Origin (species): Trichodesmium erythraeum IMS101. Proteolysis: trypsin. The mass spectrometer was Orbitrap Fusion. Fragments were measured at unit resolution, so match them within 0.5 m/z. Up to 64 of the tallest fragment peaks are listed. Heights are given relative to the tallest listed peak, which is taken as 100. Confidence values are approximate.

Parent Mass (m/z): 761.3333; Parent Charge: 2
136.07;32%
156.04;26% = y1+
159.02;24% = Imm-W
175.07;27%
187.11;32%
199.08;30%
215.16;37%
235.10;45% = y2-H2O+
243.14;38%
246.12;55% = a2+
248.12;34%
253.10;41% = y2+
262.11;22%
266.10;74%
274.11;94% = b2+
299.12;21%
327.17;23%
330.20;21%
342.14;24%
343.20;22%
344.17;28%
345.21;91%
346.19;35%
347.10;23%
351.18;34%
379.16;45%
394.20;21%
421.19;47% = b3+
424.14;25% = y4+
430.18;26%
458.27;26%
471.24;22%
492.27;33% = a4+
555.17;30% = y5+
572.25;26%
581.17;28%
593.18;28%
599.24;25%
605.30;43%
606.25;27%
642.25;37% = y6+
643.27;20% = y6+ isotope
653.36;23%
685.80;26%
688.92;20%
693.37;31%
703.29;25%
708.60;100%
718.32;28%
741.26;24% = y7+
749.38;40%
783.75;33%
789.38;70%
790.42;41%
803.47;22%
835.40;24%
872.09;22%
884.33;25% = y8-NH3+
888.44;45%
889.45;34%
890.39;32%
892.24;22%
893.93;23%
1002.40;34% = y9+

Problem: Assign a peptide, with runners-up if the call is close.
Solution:
* SWFVTC[+57.0215]VSMGNPH | very high

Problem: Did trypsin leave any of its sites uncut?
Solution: No missed sites.

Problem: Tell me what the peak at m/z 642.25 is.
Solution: The identity of the m/z 642.25 peak is y6+: the last 6 residues (SMGNPH), charge 1+.

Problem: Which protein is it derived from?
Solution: Diaminopimelate epimerase (dapF, Q116P1), residues 152 to 164.

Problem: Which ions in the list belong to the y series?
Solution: y1, y2, y4, y5, y6, y7 and y9.